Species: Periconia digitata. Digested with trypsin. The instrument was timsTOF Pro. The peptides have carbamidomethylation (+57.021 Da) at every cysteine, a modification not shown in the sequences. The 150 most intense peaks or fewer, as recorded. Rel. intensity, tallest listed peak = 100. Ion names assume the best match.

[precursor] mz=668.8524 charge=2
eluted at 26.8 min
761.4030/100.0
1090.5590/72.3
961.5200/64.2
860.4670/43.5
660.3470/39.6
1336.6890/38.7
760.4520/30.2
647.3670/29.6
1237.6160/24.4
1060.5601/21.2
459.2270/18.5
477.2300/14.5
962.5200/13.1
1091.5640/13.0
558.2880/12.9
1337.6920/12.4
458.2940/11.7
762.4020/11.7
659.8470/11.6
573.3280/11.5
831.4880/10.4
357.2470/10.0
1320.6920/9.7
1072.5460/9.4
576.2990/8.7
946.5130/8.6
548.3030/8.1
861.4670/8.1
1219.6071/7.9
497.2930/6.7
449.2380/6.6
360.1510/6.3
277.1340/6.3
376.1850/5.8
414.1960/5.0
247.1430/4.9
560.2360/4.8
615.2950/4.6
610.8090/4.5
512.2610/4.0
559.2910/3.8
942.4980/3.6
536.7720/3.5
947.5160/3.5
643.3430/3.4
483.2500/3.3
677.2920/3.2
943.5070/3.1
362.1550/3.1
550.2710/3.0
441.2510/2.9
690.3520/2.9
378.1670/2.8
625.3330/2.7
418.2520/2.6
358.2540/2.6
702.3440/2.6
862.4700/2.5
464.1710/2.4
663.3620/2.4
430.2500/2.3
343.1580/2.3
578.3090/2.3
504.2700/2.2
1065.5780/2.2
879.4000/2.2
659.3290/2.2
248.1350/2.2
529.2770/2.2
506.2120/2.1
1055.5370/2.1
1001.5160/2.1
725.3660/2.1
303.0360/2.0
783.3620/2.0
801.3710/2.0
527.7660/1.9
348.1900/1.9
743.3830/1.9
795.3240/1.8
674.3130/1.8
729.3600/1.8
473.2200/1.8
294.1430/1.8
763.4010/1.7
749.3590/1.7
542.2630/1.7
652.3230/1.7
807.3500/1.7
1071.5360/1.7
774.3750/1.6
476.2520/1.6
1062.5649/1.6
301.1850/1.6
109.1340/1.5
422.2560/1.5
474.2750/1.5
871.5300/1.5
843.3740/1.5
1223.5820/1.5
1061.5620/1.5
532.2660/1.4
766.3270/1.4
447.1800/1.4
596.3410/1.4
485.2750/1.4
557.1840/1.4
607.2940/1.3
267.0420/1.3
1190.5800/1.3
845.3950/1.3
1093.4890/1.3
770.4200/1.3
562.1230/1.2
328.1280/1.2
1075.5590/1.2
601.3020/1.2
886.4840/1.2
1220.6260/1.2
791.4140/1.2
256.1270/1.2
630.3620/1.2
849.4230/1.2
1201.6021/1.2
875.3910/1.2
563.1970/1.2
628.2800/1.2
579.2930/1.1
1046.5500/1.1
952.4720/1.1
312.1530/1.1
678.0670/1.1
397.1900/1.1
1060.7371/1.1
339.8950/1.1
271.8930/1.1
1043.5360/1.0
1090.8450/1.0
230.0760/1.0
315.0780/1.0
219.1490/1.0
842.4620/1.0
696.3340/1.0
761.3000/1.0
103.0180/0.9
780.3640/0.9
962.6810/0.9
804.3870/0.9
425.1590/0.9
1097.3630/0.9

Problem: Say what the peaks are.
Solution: 357.2470 = y3+ +PLK, 458.2940 = y4+ +T, 573.3280 = y5+ +D, 660.3470 = y6+ +S, 761.4030 = y7+ +T, 860.4670 = y8+ +V, 961.5200 = y9+ +T, 1090.5590 = y10+ +E, 1237.6160 = y11+ +F, 247.1430 = b2+ +VF, 376.1850 = b3+ +E, 477.2300 = b4+ +T, 576.2990 = b5+ +V, 879.4000 = b8+ +TSD, 1190.5800 = b11+ +TPL, 743.3830 = y7-H2O+, 842.4620 = y8-H2O+, 1072.5460 = y10-H2O+, 536.7720 = y10-H2O++, 1219.6071 = y11-H2O+, 610.8090 = y11-NH3++, 459.2270 = b4-H2O+, 558.2880 = b5-H2O+, 659.3290 = b6-H2O+, 219.1490 = a2+, 348.1900 = a3+, 449.2380 = a4+, 548.3030 = a5+, 659.8470 = p-H2O++, 1336.6890 = p+, 358.2540 = y3+ 13C, 559.2910 = b5-H2O+ 13C, 762.4020 = y7+ 13C, 763.4010 = y7+ 13C2, 861.4670 = y8+ 13C, 862.4700 = y8+ 13C2, 962.5200 = y9+ 13C, 1091.5640 = y10+ 13C, 1337.6920 = p+ 13C

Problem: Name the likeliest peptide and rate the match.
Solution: VFETVTSDTPLK
Chance of being right: 99%

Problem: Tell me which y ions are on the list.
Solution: y3, y4, y5, y6, y7, y8, y9, y10 and y11.

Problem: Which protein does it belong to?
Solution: Cation/H+ exchanger transmembrane domain-containing protein (PDIGIT_LOCUS10879, A0A9W4ULA0), residues 795 to 806.